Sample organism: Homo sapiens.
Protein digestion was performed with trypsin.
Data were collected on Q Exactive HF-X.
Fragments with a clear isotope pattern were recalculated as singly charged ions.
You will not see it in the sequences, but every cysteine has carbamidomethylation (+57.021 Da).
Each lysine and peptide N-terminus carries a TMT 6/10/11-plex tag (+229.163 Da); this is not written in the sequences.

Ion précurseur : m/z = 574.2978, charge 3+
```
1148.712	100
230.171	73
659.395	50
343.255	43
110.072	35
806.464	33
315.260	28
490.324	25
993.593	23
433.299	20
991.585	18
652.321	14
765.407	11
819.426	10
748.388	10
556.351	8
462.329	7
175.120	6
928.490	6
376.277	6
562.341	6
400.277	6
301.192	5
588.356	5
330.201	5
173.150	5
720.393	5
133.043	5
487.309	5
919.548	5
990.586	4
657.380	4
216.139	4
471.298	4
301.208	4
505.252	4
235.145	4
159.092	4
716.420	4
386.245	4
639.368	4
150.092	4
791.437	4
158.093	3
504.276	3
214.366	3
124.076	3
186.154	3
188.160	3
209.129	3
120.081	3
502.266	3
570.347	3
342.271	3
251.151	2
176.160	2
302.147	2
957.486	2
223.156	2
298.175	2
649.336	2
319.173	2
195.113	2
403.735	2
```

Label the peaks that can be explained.
230.171 (whole tag) | 110.072 (imm. H) | 652.321 (y5) | 765.407 (y6) | 819.426 (b6) | 748.388 (b5) | 175.120 (y1) | 400.277 (b2) | 588.356 (b4) | 720.393 (a5) | 133.043 (imm. C(cam)) | 487.309 (b3) | 301.208 (b1) | 505.252 (y4) | 159.092 (imm. W) | 158.093 (y1-NH3) | 120.081 (imm. F) | 570.347 (b4-H2O) | 302.147 (y3-NH3) | 319.173 (y3)

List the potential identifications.
* AVSTCAHLFWSGR (confident)

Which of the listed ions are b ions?
b1, b2, b3, b4, b5 and b6.

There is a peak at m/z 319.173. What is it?
That's y3 at m/z 319.173, in other words the last 3 residues (SGR), charge 1+.

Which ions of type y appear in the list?
y1, y3, y4, y5 and y6.